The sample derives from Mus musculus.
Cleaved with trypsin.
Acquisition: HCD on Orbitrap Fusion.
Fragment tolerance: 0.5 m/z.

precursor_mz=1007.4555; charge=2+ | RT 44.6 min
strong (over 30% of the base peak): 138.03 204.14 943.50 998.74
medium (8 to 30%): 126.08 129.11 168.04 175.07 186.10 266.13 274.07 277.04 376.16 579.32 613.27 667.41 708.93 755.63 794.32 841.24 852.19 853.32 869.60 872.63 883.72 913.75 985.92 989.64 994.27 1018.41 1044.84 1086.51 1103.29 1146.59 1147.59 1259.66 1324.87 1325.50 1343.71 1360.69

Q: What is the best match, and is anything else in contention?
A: EFVYDTIQSHQYQCPR
Chance of being right: 0.99

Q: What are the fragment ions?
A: 998.74 -> parent-H2O++; 1018.41 -> y8; 1146.59 -> y9; 277.04 -> b2; 175.07 -> y1; 869.60 -> y14++; 1259.66 -> y10; 1147.59 -> y9 M+1; 794.32 -> y6; 376.16 -> b3; 1360.69 -> y11